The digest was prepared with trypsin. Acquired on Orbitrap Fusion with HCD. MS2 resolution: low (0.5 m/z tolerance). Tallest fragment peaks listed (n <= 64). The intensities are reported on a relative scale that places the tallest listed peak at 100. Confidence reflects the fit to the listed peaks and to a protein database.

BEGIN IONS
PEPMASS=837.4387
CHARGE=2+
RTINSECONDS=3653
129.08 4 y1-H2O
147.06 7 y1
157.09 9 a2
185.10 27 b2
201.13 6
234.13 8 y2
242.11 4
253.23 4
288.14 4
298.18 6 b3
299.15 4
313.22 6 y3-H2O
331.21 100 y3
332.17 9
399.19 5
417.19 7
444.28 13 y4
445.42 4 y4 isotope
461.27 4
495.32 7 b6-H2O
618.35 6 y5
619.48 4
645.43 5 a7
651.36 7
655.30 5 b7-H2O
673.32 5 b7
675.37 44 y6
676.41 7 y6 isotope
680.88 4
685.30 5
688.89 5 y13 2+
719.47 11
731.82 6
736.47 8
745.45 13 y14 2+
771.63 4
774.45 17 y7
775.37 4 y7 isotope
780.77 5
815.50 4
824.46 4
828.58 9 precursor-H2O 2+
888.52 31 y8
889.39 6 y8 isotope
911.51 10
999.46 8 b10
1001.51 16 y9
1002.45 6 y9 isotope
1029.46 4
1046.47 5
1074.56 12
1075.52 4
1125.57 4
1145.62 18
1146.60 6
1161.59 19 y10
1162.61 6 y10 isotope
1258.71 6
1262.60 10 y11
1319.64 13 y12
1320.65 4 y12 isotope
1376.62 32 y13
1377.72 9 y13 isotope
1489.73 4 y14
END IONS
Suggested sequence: LALGGTC[Carbamidomethyl]LNVGC[Propionamide]IPSK
Confidence: moderate, 75%
Alternative assignments: something unlisted [very low, 25%]
Observed mass: 1672.863 Da